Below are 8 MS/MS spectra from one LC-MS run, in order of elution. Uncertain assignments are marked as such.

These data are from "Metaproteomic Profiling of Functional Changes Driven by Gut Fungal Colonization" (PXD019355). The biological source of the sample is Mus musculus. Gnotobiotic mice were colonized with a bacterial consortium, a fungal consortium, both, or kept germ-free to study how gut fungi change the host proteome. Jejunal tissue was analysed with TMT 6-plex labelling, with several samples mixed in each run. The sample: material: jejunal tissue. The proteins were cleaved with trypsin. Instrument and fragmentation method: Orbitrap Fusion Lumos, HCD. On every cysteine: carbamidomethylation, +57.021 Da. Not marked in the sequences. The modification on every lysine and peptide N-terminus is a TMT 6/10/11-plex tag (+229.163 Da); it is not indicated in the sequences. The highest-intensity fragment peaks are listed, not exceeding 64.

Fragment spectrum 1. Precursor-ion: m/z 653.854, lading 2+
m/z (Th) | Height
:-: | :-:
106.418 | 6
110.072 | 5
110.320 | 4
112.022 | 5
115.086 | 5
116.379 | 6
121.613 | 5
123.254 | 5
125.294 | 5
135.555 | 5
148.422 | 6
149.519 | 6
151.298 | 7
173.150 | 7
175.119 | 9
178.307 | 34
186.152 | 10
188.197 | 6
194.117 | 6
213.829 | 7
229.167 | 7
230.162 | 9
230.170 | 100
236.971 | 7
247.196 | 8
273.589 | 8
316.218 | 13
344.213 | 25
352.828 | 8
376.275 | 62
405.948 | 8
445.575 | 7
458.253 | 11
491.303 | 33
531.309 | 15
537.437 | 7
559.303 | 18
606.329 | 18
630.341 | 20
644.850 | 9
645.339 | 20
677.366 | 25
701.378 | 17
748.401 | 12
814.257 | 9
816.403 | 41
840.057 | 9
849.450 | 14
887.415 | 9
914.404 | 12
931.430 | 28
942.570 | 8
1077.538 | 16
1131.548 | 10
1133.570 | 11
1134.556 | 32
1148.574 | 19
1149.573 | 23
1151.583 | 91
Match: NNTAADDK (confident)
Peaks accounted for:
intact tag: 230.170
a1: 316.218
b1: 344.213
y1: 376.275
b2: 458.253
y2: 491.303
a3: 531.309
b3: 559.303
y3: 606.329
b4: 630.341
parent-H2O++: 644.850
parent-NH3++: 645.339
y4: 677.366
b5: 701.378
y5: 748.401
b6: 816.403
y6: 849.450
b7-NH3: 914.404
b7: 931.430

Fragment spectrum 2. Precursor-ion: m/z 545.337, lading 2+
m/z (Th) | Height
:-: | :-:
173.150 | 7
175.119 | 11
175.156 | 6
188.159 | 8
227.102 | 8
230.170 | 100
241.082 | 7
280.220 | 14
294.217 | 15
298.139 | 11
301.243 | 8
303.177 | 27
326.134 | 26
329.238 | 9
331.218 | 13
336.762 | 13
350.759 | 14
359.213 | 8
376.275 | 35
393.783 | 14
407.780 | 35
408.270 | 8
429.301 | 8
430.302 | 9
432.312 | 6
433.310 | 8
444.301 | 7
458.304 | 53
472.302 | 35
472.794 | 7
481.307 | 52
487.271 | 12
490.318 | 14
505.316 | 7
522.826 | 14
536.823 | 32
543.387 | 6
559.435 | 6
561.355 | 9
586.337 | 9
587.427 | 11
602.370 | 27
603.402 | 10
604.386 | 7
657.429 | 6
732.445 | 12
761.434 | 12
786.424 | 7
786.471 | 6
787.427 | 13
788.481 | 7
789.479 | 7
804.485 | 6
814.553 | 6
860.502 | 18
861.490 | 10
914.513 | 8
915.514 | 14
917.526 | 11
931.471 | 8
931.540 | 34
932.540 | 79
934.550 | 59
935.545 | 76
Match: VAEGGAK (doubtful)
Peaks accounted for:
intact tag: 230.170
a1: 301.243
b1: 329.238
y1: 376.275
y2-H2O: 429.301
parent-NH3++: 536.823
y4: 561.355
b4: 586.337
y6: 761.434

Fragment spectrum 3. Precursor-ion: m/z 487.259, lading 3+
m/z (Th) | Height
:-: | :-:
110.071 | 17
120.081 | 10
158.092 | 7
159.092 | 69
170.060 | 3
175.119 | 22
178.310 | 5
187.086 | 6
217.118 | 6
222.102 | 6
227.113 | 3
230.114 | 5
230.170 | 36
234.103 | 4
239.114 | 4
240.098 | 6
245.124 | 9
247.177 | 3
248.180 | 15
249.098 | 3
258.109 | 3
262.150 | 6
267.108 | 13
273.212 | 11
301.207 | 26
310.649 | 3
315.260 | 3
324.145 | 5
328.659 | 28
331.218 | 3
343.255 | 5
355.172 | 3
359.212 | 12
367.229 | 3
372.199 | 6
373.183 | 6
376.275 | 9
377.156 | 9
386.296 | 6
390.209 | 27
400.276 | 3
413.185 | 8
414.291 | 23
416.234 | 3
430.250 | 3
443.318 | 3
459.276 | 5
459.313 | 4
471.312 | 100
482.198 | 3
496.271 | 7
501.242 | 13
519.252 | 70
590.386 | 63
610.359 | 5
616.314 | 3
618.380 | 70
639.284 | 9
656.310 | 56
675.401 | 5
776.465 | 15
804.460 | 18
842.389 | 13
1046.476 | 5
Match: ALGFWHEQSR (confident)
Peaks accounted for:
immonium H: 110.071
immonium F: 120.081
y1-NH3: 158.092
immonium W: 159.092
y1: 175.119
int(EQ-CO): 230.114
intact tag: 230.170
int(HE-CO): 239.114
int(EQ-H2O): 240.098
y2-NH3: 245.124
int(HE-H2O): 249.098
int(EQ): 258.109
y2: 262.150
int(HE): 267.108
a1: 273.212
b1: 301.207
int(WH): 324.145
y5++: 328.659
y3-H2O: 372.199
y3-NH3: 373.183
a2: 386.296
y3: 390.209
y6-NH3++: 413.185
b2: 414.291
a3: 443.318
b3: 471.312
int(HEQS): 482.198
y4-H2O: 501.242
y4: 519.252
a4: 590.386
b4: 618.380
y5-NH3: 639.284
y5: 656.310
a5: 776.465
b5: 804.460
y6: 842.389
y8: 1046.476

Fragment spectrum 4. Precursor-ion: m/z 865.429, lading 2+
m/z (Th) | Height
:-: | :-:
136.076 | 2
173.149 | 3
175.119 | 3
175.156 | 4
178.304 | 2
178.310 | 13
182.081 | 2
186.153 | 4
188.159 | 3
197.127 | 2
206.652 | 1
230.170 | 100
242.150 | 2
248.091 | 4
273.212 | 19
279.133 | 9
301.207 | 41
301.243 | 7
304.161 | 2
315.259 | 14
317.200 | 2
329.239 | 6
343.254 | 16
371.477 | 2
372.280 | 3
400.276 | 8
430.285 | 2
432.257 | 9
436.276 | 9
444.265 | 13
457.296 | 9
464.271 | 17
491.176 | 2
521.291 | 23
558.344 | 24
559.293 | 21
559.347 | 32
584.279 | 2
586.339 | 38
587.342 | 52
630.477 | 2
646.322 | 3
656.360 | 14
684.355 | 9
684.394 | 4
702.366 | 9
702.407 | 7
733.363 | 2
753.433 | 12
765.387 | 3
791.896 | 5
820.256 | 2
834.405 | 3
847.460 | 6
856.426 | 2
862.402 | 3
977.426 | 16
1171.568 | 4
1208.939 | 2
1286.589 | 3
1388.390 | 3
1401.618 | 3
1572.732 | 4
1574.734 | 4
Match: VDDSSEDKTEF (fairly confident)
Peaks accounted for:
intact tag: 230.170
a1: 301.243
b1: 329.239
b2: 444.265
b3: 559.293
b4: 646.322
b5: 733.363
y4: 753.433
a6: 834.405
parent-H2O++: 856.426
b6: 862.402
b7: 977.426
y8: 1171.568
y9: 1286.589
y10: 1401.618

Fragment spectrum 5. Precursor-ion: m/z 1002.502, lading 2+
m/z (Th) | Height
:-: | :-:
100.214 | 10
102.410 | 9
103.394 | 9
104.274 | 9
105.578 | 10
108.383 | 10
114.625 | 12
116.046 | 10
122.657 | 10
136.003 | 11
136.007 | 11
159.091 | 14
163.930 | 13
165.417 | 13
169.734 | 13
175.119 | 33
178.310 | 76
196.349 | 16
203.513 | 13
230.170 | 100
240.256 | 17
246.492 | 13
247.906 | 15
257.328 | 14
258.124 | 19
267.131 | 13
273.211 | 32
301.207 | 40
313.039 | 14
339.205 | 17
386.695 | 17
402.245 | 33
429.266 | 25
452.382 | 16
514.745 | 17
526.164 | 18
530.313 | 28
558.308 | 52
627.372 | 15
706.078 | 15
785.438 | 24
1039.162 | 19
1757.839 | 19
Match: AQEINSGSEAWAEVQR (leaning)
Peaks accounted for:
immonium W: 159.091
y1: 175.119
intact tag: 230.170
a1: 273.211
b1: 301.207
y3: 402.245
b2: 429.266
a3: 530.313
b3: 558.308
b5: 785.438

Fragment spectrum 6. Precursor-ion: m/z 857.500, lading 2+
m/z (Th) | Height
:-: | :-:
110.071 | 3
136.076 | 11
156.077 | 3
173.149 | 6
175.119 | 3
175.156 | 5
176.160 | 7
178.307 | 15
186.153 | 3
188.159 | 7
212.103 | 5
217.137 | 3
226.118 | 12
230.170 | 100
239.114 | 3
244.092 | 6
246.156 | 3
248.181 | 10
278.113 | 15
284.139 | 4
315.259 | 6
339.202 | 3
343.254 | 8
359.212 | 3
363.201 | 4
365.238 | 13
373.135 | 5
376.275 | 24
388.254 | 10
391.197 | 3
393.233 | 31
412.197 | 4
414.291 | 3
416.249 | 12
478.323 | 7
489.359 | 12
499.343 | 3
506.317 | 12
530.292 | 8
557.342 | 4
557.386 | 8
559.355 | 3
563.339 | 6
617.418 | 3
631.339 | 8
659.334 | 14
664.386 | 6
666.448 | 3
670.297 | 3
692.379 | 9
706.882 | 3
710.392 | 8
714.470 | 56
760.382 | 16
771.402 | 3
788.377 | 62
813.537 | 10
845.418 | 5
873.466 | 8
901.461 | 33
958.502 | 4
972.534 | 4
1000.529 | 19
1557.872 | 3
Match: WNEEIVPQIK (confident)
Peaks accounted for:
intact tag: 230.170
int(PQI): 339.202
int(NEE): 373.135
y1: 376.275
a1: 388.254
b1: 416.249
y2: 489.359
b2: 530.292
y3: 617.418
a3: 631.339
b3: 659.334
y4: 714.470
a4: 760.382
b4: 788.377
y5: 813.537
a5: 873.466
b5: 901.461
a6: 972.534
b6: 1000.529

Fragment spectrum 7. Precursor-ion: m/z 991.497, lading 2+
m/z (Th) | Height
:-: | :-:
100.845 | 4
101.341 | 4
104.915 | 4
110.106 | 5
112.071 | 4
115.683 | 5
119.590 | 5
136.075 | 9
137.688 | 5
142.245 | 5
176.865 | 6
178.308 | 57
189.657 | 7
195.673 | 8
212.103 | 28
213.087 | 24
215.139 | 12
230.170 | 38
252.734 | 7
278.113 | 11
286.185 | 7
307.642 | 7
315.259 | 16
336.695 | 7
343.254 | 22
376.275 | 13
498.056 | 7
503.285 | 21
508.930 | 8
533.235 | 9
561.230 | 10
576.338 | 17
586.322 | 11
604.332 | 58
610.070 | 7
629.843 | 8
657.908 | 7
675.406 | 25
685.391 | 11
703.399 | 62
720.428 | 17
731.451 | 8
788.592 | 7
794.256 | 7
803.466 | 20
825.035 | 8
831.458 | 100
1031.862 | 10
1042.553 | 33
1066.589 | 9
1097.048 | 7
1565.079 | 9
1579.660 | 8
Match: ICTVQPNPDYGGAITF (leaning)
Peaks accounted for:
immonium Y: 136.075
int(PN): 212.103
int(PD): 213.087
int(IT): 215.139
intact tag: 230.170
int(YGG): 278.113
a1: 315.259
b1: 343.254
b2: 503.285
int(PDYGGA): 561.230
a3: 576.338
b3-H2O: 586.322
b3: 604.332
a4: 675.406
b4-H2O: 685.391
b4: 703.399
a5: 803.466
b5: 831.458
b7: 1042.553

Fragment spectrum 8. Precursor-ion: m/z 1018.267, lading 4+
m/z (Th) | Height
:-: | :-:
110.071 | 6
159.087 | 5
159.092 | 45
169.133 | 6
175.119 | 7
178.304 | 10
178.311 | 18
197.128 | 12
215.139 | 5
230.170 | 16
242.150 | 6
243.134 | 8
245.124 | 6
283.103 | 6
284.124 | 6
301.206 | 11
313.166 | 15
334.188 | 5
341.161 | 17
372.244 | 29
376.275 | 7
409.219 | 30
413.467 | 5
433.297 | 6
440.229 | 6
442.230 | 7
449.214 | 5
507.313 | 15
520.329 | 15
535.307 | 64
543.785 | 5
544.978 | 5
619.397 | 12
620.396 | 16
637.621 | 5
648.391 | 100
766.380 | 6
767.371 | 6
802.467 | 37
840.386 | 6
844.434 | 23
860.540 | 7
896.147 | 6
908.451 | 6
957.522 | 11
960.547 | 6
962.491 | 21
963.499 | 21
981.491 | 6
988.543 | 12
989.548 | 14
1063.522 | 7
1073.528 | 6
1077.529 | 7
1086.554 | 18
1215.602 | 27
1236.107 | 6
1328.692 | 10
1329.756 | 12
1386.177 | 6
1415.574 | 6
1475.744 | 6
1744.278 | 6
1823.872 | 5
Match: AAYIPGWVVDGEIQGNPPRPETTEATQPVLEDFSR as its M+1 isotope (fairly confident)
Peaks accounted for:
immonium W: 159.092
int(PV-CO): 169.133
y1: 175.119
int(PV): 197.128
int(EI-CO): 215.139
intact tag: 230.170
int(IQ): 242.150
int(EI): 243.134
y2-NH3: 245.124
b1: 301.206
int(PGW): 341.161
b2: 372.244
y3: 409.219
int(PGWV): 440.229
a3: 507.313
b3: 535.307
a4: 620.396
b4: 648.391
b6: 802.467
a7: 960.547
y8: 962.491
y8 13C: 963.499
b7: 988.543
b7 13C: 989.548
y9-NH3: 1073.528